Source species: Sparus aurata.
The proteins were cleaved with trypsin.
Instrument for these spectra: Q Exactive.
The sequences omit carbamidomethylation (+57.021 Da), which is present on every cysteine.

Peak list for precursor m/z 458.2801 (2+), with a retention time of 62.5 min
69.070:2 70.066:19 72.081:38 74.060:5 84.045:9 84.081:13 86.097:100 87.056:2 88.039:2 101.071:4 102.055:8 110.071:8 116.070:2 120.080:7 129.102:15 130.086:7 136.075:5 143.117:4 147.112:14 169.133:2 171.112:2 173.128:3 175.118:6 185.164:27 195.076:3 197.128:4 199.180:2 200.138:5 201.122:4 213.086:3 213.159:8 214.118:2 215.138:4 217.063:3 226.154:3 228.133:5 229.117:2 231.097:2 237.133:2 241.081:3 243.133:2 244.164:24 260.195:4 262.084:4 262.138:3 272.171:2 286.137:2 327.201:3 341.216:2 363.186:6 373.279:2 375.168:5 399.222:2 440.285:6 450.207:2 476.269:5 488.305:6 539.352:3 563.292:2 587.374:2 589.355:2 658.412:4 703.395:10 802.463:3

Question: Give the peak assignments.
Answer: 86.097 imm L/I, 72.081 imm V, 185.164 a2, 129.102 y1-H2O, 147.112 y1, 84.081 imm K-NH3, 703.395 y6, 213.159 b2, 130.086 y1-NH3, 440.285 b4, 363.186 y3, 74.060 imm T, 228.133 internal-NI, 476.269 y4, 200.138 internal-NI-CO, 215.138 internal-LT, 197.128 internal-LT-H2O, 327.201 b3, 802.463 y7, 262.138 y2, 214.118 internal-VN, 88.039 imm D, 589.355 y5, 341.216 internal-NIL, 87.056 imm N

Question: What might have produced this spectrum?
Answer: IVNILTDK
Confidence: high, 99%